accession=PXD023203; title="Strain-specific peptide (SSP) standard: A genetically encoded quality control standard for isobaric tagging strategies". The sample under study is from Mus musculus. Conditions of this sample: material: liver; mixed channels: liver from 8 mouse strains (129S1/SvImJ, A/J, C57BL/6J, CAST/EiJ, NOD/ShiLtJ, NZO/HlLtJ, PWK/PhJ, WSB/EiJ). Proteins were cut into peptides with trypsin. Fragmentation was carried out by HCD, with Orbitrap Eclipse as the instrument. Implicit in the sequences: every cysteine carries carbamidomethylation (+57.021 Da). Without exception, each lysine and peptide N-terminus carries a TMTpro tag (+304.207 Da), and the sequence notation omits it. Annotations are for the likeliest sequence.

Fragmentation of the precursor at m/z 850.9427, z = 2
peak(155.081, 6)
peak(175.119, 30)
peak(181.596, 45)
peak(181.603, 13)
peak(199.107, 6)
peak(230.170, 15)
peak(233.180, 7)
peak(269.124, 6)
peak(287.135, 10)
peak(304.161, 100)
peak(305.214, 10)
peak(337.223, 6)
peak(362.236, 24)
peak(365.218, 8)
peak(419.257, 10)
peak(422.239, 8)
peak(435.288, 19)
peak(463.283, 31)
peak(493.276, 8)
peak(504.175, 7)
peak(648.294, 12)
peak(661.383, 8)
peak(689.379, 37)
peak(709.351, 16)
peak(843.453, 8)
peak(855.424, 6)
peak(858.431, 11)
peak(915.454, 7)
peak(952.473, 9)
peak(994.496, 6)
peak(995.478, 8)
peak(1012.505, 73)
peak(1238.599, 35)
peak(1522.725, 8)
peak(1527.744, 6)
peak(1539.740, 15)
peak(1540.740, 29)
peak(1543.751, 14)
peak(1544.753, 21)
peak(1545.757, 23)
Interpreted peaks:
- 155.081: int(PG)
- 175.119: y1
- 199.107: int(TP)
- 287.135: y2-NH3
- 304.161: y2
- 305.214: intact tag
- 362.236: b1
- 365.218: int(PGPL)
- 422.239: int(PGPLG)
- 435.288: a2
- 463.283: b2
- 493.276: int(PGPLGA)
- 648.294: y6
- 661.383: a4
- 689.379: b4
- 843.453: b6
- 858.431: y8
- 915.454: y9
- 994.496: y10-H2O
- 995.478: y10-NH3
- 1012.505: y10
- 1238.599: y12
Proposed peptide: GTPEPGPLGATDER - 0.99
Molecular formula: C66[13C]7H118N18[15N]2O26 | Monoisotopic mass: 1699.8702 Da | Mass error: +0.4 ppm | Explained intensity: 65%